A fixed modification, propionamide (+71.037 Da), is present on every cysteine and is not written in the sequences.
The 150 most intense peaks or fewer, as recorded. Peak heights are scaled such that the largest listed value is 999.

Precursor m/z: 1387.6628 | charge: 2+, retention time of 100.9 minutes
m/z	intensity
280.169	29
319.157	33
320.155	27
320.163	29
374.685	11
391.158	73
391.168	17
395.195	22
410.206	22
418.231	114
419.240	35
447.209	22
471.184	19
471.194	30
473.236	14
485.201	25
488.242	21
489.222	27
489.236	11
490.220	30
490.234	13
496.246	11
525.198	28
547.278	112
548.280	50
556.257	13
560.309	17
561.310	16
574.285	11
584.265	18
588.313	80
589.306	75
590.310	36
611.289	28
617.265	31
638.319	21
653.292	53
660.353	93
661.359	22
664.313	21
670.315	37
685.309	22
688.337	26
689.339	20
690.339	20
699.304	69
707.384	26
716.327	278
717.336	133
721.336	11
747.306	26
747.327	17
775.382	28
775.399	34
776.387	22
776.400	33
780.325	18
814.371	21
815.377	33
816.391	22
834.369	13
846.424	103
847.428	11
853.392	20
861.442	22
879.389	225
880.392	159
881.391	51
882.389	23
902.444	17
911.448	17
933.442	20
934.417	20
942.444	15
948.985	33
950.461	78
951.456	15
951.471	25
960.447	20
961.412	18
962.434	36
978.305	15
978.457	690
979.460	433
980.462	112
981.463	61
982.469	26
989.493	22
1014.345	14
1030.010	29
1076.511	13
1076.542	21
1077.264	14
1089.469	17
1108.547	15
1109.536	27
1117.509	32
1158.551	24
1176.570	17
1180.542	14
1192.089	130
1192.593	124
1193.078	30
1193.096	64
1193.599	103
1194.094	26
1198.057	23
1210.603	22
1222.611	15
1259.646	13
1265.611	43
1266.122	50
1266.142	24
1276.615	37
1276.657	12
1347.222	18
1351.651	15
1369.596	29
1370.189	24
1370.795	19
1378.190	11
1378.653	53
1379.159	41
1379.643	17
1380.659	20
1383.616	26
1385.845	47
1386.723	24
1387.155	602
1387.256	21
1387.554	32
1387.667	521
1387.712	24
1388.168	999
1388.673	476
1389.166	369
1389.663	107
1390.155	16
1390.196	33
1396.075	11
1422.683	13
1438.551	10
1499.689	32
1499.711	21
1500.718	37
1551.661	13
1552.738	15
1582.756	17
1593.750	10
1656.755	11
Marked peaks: y3 +DGK 319.157, y4 +V 418.231, y5 +E 547.278, y6 +I 660.353, y7 +D 775.382, y8 +A 846.424, y10 +YV 1108.547, y11 +N 1222.611, y12 +E 1351.651, y21 2+ 1192.089, y22 2+ +F 1265.611, b3 +DQF 391.158, b5 +PE 617.265, b6 +V 716.327, b7 +Y 879.389, b8 +V 978.457, b10 +PT 1176.570, b12 +VF 1422.683, b4-NH3 471.184, b6-NH3 699.304, b8-H2O 960.447, b8-NH3 961.412, b10-H2O 1158.551, a8 950.461, prec-NH3 2+ 1378.653, int(FPEV) 473.236, int(PEVY) 489.236, int(PTVFE) 574.285, y5 13C 548.280, y6 13C 661.359, b6 13C 717.336, y7 13C 776.387, y8 13C 847.428, b7 13C 880.392, b7 13C2 881.391, b7 13C3 882.389, a8 13C 951.456, a8 13C 951.471, b8 13C 979.460, b8 13C2 980.462, b8 13C3 981.463, y21 2+ 13C 1192.593, y21 2+ 13C2 1193.096, y21 2+ 13C3 1193.599, y22 2+ 13C 1266.122, prec-NH3 2+ 13C 1379.159
Rank 1: DQFPEVYVPTVFENYVADIEVDGK via the M+1 peak [fairly high, 90%]
Modified residues: none | Elemental formula: C128H185N27O42 | Calculated monoisotopic mass: 2772.3170 Da | Intensity explained: 42% | Cleavages seen: 16 of 23 | Precursor neutral mass: 2773.311 Da (M+1 peak) | Stretches of unproven order: D1-Q2, P4-E5, P9-T10, V11-F12, Y15-V16, D22-K24

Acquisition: The sample was prepared from Homo sapiens. The protease used was trypsin. Source instrument: timsTOF Pro.